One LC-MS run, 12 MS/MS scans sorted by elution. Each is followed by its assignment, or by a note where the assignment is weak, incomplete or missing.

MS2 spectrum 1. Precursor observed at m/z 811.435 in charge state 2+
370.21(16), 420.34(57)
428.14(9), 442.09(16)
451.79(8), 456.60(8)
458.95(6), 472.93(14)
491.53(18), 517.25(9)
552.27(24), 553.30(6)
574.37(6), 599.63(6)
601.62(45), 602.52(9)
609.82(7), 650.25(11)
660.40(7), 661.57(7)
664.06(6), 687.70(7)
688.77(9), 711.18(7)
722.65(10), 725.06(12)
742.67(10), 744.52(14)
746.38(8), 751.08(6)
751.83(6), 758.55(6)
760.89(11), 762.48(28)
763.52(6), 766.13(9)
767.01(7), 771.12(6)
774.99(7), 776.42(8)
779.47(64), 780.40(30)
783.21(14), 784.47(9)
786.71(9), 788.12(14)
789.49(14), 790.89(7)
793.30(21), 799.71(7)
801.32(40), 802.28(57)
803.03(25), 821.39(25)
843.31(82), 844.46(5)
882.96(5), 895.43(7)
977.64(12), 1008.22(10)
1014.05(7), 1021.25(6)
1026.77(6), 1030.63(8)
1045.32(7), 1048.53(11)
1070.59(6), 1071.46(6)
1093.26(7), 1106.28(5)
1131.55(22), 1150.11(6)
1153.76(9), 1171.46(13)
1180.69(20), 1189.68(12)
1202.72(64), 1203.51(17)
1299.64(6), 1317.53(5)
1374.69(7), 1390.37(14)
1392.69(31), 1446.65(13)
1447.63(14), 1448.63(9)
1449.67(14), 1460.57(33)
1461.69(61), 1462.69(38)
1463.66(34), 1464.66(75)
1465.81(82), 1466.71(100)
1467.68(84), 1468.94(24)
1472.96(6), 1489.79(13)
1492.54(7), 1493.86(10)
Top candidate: [+304.2071]-DATNDQVTK[+304.2071] with a sodium ion in place of a proton (+21.982 Da) (unlocalised) - 0.90
Assigned peaks:
  552.27 y2
  779.47 y4
  458.95 y5++
  1030.63 y6
  1131.55 y7
  1202.72 y8
  601.62 y8++
  420.34 b1
  843.31 b5
  1070.59 b7
  1171.46 b8
  762.48 y4-NH3
  574.37 b3-H2O
  802.28 precursor-H2O++
  553.30 y2 isotope
  763.52 y4-NH3 isotope
  780.40 y4 isotope
  844.46 b5 isotope

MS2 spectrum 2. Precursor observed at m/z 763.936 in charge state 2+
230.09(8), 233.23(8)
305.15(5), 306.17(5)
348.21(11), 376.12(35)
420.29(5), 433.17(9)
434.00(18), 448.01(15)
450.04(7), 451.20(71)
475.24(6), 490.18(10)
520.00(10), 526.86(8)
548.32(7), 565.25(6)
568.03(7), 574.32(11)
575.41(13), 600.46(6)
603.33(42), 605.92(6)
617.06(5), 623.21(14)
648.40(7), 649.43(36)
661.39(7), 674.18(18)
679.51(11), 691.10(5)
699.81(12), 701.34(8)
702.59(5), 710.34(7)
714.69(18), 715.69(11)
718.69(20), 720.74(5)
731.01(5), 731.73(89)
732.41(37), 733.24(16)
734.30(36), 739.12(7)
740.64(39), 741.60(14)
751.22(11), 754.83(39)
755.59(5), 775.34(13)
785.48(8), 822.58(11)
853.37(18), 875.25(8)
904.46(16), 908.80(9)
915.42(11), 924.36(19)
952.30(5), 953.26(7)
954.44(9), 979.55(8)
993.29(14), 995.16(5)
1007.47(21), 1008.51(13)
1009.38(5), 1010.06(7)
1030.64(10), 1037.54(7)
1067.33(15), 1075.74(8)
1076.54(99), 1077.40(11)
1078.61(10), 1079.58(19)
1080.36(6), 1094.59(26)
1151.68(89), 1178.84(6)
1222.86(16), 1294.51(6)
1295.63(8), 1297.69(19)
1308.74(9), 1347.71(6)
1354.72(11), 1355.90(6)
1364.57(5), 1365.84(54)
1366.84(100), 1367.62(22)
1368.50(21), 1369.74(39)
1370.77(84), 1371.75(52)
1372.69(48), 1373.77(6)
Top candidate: [+304.2071]-AGGLATT[+27.9949]GDK[+304.2071] - 0.75 or [+304.2071]-AGGLAT[+27.9949]TGDK[+304.2071] - 0.15
The fragments leave the site open.
Assigned peaks (best match):
  451.20 y1
  623.21 y3
  853.37 y5
  924.36 y6
  1037.54 y7
  1094.59 y8
  1151.68 y9
  376.12 b1
  433.17 b2
  490.18 b3
  603.33 b4
  674.18 b5
  775.34 b6
  904.46 b7
  1076.54 b9
  548.32 y2-H2O
  348.21 a1
  575.41 a4
  754.83 precursor-H2O++
  1077.40 b9 isotope

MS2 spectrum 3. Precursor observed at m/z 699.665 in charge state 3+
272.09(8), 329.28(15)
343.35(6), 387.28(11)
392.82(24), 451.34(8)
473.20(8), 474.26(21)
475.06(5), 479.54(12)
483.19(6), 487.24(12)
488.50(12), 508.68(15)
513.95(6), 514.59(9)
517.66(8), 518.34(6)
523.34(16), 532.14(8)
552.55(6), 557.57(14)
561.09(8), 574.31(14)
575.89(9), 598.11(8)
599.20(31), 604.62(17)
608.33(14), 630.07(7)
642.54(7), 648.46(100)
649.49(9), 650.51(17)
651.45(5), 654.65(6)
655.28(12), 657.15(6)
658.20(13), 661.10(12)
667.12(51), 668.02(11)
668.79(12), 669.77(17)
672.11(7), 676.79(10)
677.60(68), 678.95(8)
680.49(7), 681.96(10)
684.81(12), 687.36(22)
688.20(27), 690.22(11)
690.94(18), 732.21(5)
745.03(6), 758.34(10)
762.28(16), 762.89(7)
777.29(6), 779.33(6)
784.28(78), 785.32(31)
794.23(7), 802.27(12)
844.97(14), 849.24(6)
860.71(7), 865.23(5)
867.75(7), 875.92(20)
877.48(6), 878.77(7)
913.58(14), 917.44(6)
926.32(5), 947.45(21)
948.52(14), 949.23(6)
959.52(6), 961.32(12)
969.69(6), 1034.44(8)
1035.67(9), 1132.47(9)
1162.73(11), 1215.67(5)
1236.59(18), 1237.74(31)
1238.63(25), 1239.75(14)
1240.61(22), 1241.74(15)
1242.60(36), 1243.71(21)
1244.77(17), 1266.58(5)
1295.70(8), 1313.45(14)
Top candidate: [+304.2071]-DWN[+0.9840]GRTSTADYAMFR picked at isotope +1 - 0.85
Intensity explained: 14%; Cleavages seen: 5 of 14
Assigned peaks:
  687.36 y5
  802.27 y6
  688.20 y12++
  1035.67 b6
  518.34 b6++
  961.32 b14++
  784.28 y6-H2O
  917.44 b5-NH3
  785.32 y6-H2O isotope

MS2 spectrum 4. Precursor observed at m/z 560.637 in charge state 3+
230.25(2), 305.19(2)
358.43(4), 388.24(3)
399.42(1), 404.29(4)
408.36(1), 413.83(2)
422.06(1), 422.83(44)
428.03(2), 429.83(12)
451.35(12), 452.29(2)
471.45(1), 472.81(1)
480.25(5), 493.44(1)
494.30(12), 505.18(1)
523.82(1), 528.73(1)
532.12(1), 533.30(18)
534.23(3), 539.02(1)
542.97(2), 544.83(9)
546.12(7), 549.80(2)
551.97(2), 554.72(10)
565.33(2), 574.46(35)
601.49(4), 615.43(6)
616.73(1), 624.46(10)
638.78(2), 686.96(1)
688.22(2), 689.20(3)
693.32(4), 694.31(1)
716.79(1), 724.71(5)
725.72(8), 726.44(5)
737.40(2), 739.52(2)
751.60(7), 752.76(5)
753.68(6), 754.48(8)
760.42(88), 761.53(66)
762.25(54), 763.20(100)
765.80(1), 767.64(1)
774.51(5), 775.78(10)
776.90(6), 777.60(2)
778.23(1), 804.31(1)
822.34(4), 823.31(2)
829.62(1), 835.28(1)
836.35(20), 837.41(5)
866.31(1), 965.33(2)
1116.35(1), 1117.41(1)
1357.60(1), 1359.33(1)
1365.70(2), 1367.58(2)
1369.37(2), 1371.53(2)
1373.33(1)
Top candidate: [+304.2071]-VETSDEEIK[+304.2071] plus a sodium ion in place of a proton (+21.982 Da), site not determined - 0.90
Assigned peaks:
  451.35 y1
  693.32 y3
  422.83 y4++
  480.25 y5++
  574.46 y7++
  638.78 y8++
  404.29 b1
  533.30 b2
  836.35 b5
  494.30 b6++
  615.43 b8++
  413.83 y4-H2O++
  554.72 precursor-H2O+++
  452.29 y1 isotope
  534.23 b2 isotope
  694.31 y3 isotope
  837.41 b5 isotope

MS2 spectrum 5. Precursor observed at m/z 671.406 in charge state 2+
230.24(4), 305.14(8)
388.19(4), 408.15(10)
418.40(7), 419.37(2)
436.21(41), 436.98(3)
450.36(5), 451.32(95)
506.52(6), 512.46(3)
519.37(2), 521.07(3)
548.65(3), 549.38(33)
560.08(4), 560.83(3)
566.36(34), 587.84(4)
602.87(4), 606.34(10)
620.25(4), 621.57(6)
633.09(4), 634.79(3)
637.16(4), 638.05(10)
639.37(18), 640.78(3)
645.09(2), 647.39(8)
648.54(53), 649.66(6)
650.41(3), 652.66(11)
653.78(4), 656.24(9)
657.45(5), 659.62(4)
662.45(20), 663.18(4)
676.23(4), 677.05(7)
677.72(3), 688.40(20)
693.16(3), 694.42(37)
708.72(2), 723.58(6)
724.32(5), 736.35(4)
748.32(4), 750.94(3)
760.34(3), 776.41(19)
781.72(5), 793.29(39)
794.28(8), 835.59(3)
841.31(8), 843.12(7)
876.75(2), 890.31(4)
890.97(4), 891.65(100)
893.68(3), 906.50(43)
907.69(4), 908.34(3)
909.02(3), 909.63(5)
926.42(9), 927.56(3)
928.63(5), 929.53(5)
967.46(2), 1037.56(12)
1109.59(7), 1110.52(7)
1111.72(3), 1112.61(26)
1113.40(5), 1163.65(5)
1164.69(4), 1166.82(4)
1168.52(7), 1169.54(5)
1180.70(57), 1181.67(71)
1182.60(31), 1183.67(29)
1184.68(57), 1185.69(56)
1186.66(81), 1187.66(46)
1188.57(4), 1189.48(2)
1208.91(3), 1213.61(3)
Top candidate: [+304.2071]-MIGGLDK[+304.2071] - 0.98
Intensity explained: 26%; Cleavages seen: 5 of 6; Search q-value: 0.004
Assigned peaks:
  451.32 y1
  566.36 y2
  736.35 y4
  793.29 y5
  906.50 y6
  436.21 b1
  549.38 b2
  606.34 b3
  776.41 b5
  408.15 a1
  662.45 precursor-H2O++
  794.28 y5 isotope
  907.69 y6 isotope

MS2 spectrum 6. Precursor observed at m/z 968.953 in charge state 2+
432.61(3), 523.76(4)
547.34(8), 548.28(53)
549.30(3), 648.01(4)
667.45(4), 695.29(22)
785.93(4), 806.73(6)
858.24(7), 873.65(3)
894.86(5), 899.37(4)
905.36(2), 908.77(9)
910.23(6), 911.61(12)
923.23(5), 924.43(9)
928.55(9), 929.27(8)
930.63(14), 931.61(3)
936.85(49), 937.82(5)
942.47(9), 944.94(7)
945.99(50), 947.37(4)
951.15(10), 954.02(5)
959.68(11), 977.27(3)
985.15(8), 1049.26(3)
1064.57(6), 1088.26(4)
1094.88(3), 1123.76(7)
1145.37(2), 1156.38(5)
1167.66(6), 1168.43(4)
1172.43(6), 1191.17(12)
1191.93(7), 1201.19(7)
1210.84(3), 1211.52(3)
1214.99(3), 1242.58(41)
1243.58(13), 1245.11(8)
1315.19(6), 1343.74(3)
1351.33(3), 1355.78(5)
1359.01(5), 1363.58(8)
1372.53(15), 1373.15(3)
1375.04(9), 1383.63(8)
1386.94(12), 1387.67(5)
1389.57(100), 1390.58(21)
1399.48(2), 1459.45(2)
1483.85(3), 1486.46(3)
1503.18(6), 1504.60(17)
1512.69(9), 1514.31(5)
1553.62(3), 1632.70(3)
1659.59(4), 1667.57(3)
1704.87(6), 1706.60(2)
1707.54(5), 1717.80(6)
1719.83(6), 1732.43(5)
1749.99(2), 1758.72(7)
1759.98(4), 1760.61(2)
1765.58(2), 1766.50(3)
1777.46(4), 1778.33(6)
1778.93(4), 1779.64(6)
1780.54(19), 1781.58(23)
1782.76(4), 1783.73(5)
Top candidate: [+304.2071]-QDFPGQSS[+27.9949]GFEYSR - 0.55 or [+304.2071]-QDFPGQSSGFEYS[+27.9949]R - 0.15
The fragments leave the site open.
Assigned peaks (best match):
  1145.37 y10
  1242.58 y11
  1389.57 y12
  1504.60 y13
  548.28 b2
  1064.57 b7
  1383.63 b10
  1512.69 b11
  942.47 y8-H2O
  1372.53 y12-NH3
  695.29 b3 or y12++
  549.30 b2 isotope
  1243.58 y11 isotope
  1390.58 y12 isotope

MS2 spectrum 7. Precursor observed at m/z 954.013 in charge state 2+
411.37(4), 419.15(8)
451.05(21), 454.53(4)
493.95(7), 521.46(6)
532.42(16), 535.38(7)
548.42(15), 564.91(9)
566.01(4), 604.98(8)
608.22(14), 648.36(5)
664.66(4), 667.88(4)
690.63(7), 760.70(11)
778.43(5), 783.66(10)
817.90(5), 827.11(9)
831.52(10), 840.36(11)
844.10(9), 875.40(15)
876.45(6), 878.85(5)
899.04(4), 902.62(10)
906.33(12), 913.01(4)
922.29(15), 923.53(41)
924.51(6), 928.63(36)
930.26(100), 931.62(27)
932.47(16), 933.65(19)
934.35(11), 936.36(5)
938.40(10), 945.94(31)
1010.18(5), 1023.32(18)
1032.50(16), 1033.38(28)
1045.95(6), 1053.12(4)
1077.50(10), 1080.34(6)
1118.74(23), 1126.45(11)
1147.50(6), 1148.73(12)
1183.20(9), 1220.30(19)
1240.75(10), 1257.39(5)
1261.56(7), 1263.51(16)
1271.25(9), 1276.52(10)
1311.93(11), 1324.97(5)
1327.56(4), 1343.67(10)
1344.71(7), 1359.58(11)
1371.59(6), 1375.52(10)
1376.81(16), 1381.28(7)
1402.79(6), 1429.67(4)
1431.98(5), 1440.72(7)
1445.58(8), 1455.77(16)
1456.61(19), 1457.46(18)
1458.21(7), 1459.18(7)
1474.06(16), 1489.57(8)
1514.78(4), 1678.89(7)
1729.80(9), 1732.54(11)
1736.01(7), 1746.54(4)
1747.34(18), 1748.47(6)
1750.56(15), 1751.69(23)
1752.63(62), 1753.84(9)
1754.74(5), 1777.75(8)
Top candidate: [+304.2071]-NINNDTTYCIK[+304.2071] - 0.90
Intensity explained: 21%; Cleavages seen: 10 of 10; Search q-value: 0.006
Assigned peaks:
  451.05 y1
  931.62 y5
  1032.50 y6
  1147.50 y7
  1261.56 y8
  1375.52 y9
  419.15 b1
  532.42 b2
  875.40 b5
  1077.50 b7
  1240.75 b8
  1343.67 b9
  1456.61 b10
  945.94 precursor-NH3++
  876.45 b5 isotope
  932.47 y5 isotope
  1344.71 b9 isotope
  1457.46 b10 isotope

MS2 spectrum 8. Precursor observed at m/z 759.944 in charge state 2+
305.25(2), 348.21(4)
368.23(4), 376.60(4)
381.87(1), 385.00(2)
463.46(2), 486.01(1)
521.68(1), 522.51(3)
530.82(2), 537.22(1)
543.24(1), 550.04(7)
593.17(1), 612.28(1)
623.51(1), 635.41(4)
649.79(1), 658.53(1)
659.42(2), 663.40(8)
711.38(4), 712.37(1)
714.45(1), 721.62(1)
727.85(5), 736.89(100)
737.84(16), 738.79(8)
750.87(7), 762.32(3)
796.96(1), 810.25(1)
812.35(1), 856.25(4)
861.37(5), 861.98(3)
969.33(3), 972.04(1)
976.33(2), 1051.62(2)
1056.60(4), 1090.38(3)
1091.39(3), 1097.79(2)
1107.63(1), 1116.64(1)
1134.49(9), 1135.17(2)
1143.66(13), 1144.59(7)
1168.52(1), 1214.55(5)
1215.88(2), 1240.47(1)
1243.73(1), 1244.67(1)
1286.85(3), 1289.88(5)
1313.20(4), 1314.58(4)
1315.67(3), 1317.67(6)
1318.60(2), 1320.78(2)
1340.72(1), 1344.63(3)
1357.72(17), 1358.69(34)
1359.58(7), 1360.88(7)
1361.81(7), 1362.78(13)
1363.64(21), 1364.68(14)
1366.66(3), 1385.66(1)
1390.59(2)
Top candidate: [+304.2071]-ASSIVVS[+27.9949]GTPIR - 0.90
Intensity explained: 18%; Cleavages seen: 9 of 11; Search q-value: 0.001
Assigned peaks:
  856.25 y8
  969.33 y9
  1056.60 y10
  1143.66 y11
  663.40 b4
  762.32 b5
  861.37 b6
  976.33 b7
  1134.49 b9
  1344.63 b11
  368.23 y3-NH3
  348.21 a1
  635.41 a4
  750.87 precursor-H2O++
  1144.59 y11 isotope

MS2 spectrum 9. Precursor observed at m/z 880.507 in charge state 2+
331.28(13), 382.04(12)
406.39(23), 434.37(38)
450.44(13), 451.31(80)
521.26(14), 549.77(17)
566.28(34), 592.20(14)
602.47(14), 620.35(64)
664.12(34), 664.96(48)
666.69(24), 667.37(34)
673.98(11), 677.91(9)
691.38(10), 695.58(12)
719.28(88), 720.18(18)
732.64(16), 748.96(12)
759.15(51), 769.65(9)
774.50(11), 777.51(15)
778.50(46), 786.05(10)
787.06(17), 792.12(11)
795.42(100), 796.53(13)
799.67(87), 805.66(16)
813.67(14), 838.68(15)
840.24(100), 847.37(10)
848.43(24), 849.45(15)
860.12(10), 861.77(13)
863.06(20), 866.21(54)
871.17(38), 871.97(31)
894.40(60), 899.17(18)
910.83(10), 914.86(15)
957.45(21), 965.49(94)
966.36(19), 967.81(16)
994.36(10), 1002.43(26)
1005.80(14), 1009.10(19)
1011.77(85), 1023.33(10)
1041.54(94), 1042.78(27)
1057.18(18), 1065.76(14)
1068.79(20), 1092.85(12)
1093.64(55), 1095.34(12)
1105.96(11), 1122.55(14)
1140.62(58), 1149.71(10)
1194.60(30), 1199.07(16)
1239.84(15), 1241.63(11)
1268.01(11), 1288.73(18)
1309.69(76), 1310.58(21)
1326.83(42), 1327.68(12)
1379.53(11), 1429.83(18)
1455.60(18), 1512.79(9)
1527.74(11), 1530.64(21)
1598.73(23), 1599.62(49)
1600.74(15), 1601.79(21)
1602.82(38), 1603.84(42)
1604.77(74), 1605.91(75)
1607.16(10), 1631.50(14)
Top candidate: [+304.2071]-ESVVFVQTDK[+304.2071] - 0.99
Intensity explained: 41%; Cleavages seen: 9 of 9; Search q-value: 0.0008
Assigned peaks:
  451.31 y1
  566.28 y2
  667.37 y3
  795.42 y4
  894.40 y5
  1041.54 y6
  1140.62 y7
  1239.84 y8
  1326.83 y9
  664.12 y9++
  434.37 b1
  521.26 b2
  620.35 b3
  719.28 b4
  965.49 b6
  1093.64 b7
  1194.60 b8
  1309.69 b9
  848.43 b5-H2O
  691.38 a4
  871.17 precursor-H2O++
  720.18 b4 isotope
  796.53 y4 isotope
  849.45 b5-H2O isotope
  966.36 b6 isotope
  1310.58 b9 isotope
  1327.68 y9 isotope

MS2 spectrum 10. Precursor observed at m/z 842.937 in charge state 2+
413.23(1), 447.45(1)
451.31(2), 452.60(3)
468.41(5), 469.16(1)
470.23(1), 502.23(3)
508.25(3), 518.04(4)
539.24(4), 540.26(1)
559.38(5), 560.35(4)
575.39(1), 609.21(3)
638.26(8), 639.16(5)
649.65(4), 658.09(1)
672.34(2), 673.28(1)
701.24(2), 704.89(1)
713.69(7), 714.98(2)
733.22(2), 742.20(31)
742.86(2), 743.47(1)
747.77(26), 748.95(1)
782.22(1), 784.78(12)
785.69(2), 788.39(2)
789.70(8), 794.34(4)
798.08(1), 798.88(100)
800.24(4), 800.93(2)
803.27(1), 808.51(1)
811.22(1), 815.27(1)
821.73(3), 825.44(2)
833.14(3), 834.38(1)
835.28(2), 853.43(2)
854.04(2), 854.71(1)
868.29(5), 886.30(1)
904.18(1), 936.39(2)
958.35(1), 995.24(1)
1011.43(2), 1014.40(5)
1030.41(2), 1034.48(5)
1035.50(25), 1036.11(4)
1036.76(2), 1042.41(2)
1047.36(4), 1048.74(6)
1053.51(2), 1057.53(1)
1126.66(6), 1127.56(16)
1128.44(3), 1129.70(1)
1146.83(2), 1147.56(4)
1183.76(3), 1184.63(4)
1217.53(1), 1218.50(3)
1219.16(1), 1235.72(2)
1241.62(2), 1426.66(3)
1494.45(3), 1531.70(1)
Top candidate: [+304.2071]-YAVGSAC[+57.0215]IGGGQGIA - 0.90
Intensity explained: 11%; Cleavages seen: 7 of 14; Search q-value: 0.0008
Assigned peaks:
  502.23 y6
  559.38 y7
  672.34 y8
  1047.36 y12
  468.41 b1
  539.24 b2
  638.26 b3
  853.43 b6
  1126.66 b8
  1183.76 b9
  825.44 a6
  540.26 b2 isotope
  673.28 y8 isotope

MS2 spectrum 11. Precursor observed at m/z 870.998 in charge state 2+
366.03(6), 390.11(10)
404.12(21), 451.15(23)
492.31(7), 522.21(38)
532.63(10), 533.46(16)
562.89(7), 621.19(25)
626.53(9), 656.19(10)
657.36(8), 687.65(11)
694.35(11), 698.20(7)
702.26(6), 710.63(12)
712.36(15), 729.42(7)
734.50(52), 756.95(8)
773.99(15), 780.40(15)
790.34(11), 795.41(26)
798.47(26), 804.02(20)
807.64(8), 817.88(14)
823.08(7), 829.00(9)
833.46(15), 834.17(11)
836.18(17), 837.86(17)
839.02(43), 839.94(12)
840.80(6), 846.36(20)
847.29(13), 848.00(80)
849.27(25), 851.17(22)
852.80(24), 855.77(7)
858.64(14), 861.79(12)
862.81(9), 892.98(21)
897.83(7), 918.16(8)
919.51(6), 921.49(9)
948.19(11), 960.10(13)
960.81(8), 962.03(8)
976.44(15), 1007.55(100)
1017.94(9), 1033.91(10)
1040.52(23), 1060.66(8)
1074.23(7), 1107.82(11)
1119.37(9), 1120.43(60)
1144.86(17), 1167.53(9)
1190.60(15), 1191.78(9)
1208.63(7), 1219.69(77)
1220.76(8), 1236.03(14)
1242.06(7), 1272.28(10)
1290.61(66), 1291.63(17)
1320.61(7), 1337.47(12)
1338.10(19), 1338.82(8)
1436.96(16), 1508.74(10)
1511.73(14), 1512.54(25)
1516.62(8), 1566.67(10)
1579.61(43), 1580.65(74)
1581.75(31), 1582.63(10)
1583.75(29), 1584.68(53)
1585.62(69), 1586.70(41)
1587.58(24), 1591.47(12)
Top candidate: [+304.2071]-VETT[+27.9949]EDLVAK[+304.2071] - 0.70 or [+304.2071]-VET[+27.9949]TEDLVAK[+304.2071] - 0.15
The fragments leave the site open.
Assigned peaks (best match):
  451.15 y1
  522.21 y2
  621.19 y3
  734.50 y4
  849.27 y5
  1208.63 y8
  1337.47 y9
  404.12 b1
  1007.55 b6
  1120.43 b7
  1219.69 b8
  1290.61 b9
  1320.61 y9-NH3
  861.79 precursor-H2O++
  1220.76 b8 isotope
  1291.63 b9 isotope

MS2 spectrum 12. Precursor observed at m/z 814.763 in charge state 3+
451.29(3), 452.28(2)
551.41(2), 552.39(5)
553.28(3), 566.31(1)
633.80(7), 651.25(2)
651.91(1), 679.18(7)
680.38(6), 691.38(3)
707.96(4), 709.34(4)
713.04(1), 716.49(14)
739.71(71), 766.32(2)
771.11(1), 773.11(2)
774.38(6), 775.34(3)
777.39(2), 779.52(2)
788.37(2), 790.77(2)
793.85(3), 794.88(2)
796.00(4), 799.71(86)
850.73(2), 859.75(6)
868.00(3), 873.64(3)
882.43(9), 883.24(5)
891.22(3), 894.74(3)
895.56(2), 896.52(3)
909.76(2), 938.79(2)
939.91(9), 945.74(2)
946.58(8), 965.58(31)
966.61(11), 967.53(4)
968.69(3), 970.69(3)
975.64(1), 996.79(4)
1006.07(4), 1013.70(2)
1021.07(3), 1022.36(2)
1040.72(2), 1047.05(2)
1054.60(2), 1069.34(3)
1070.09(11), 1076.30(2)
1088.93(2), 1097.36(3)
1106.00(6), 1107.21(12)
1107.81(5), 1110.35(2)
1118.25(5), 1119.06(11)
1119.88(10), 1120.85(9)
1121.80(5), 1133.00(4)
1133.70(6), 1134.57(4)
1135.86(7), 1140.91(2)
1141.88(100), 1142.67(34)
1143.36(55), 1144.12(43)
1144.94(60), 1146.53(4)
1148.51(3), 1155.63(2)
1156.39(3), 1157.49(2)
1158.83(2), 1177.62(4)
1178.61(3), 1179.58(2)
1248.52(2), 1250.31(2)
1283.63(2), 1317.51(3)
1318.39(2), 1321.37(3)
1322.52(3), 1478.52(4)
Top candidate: unidentified

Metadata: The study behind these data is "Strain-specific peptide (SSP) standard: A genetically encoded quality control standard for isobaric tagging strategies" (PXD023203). Organism: Mus musculus. Mouse liver proteins digested with trypsin, peptides labelled with TMTpro 16-plex, pooled 1:1 across channels, C18 SPE; Orbitrap Eclipse LC-MS with hrMS2, SPS-MS3 or RTS-MS3 acquisition, with or without FAIMS. Sample conditions: material: liver; mixed channels: liver from 8 mouse strains (129S1/SvImJ, A/J, C57BL/6J, CAST/EiJ, NOD/ShiLtJ, NZO/HlLtJ, PWK/PhJ, WSB/EiJ). The digest was prepared with trypsin. The instrument was Orbitrap Eclipse, and the fragmentation method was CID. Fragment tolerance: 0.5 m/z.